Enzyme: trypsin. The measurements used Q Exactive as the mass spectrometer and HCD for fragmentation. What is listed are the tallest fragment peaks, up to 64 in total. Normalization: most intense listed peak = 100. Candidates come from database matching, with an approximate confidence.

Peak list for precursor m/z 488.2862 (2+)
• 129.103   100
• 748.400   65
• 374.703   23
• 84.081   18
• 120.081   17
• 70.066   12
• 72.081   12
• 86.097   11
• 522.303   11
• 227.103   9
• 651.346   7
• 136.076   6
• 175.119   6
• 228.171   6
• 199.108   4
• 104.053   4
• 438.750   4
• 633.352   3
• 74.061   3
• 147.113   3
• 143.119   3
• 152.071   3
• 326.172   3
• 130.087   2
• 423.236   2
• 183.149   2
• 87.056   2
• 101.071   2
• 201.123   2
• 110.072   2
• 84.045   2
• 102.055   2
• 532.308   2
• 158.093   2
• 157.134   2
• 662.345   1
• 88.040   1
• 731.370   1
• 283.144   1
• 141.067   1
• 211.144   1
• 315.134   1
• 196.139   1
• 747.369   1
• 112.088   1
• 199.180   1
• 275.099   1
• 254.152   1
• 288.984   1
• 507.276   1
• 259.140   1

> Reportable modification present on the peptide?
Modifications to report: none.

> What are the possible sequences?
VKPEVFTR (confidence 0.99)

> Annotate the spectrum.
70.066 is immonium P; 72.081 is immonium V; 74.061 is immonium T; 84.045 is immonium E-H2O; 84.081 is immonium K-NH3; 102.055 is immonium E; 112.088 is immonium R-NH3; 120.081 is immonium F; 158.093 is y1-NH3; 175.119 is y1; 199.108 is int(PE-CO); 211.144 is b2-NH3; 227.103 is int(PE); 228.171 is b2; 259.140 is y2-NH3; 326.172 is int(PEV); 374.703 is y6++; 423.236 is y3; 438.750 is y7++; 522.303 is y4; 651.346 is y5; 731.370 is y6-NH3; 748.400 is y6

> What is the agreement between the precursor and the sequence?
The mass error is +3.0 ppm, as the calculated m/z is 488.2847.